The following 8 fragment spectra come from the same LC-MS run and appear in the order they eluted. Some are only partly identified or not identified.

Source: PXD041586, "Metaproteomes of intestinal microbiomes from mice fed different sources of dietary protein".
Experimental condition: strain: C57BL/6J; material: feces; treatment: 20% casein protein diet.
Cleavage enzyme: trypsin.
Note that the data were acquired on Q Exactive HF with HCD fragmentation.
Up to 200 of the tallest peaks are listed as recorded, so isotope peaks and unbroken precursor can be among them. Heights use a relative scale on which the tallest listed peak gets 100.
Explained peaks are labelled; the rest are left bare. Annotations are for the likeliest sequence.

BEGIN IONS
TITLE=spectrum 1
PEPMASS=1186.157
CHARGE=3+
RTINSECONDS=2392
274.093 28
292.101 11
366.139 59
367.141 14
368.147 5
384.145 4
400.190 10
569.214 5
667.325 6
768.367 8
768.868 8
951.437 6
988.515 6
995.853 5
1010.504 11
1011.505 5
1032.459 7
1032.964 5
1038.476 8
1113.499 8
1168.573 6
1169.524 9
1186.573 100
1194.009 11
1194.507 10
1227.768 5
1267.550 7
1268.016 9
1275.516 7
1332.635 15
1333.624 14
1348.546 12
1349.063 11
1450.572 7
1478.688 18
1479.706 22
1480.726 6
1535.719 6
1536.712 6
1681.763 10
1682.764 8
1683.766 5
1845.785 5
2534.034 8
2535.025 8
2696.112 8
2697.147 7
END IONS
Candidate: no confident match

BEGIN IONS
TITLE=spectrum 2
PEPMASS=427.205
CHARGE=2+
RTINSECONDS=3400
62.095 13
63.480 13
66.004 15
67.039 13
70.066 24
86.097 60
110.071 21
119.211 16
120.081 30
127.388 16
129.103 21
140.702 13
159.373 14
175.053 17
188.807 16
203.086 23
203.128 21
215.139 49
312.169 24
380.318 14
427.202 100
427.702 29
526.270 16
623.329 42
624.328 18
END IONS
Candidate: unknown

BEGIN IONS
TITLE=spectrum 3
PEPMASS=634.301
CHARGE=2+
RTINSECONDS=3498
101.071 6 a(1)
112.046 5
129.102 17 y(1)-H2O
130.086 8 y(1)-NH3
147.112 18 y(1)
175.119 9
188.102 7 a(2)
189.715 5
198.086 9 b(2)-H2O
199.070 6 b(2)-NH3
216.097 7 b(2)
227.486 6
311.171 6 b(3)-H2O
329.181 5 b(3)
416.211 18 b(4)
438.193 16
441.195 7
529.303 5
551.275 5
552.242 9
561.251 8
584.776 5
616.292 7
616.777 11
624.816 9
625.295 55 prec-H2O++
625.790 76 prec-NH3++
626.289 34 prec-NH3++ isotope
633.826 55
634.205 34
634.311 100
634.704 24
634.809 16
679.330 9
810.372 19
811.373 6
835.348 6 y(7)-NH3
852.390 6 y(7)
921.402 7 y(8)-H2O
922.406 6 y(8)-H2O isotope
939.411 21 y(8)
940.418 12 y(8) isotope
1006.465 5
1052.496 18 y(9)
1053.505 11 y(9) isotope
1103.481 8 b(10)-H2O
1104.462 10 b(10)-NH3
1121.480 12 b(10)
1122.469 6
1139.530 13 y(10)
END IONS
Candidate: QSLSYWGPDSK (likely)

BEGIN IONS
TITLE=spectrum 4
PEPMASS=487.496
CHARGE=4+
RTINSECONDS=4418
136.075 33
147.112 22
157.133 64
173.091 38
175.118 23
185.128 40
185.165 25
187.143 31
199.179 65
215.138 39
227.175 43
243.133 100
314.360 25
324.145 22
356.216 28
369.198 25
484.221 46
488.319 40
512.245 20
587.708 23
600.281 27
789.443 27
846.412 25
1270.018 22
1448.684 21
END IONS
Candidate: unknown

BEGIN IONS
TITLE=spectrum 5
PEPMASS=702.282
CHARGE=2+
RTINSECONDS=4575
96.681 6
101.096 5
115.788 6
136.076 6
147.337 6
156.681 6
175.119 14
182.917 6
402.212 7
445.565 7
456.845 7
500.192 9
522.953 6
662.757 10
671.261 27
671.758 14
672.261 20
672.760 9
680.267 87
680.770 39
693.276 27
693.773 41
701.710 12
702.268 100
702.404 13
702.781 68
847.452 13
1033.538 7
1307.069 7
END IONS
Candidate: none found

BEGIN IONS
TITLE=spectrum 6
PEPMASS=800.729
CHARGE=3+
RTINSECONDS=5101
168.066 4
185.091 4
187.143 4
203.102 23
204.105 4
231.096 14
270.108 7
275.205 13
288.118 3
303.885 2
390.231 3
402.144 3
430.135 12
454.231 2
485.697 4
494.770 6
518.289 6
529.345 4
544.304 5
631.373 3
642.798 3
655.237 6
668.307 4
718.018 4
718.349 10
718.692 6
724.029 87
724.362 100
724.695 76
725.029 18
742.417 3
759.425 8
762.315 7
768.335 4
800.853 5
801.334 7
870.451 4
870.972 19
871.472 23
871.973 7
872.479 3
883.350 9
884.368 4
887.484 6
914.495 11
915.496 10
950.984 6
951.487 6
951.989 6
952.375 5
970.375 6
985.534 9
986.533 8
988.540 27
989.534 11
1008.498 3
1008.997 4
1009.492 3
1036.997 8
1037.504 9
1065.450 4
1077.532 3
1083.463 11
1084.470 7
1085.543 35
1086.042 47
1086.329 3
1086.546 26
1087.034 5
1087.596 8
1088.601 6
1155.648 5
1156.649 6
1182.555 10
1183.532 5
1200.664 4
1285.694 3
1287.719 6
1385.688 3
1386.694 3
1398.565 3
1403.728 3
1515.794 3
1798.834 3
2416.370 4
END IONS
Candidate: unassigned

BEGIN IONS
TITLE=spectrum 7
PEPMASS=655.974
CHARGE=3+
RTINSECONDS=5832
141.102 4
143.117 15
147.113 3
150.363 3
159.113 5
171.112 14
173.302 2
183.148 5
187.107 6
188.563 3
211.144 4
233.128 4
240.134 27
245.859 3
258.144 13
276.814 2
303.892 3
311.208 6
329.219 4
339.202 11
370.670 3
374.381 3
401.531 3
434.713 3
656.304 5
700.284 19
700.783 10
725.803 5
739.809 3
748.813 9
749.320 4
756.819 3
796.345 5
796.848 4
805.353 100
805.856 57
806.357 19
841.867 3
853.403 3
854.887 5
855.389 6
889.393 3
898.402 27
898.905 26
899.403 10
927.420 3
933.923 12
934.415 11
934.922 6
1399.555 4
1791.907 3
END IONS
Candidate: no reliable match

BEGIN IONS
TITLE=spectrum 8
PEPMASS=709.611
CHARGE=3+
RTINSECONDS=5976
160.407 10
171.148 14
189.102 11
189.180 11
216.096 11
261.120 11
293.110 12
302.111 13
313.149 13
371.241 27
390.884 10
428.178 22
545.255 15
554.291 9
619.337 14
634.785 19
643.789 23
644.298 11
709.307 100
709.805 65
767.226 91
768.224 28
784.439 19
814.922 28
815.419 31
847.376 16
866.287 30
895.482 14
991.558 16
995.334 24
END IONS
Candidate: unassigned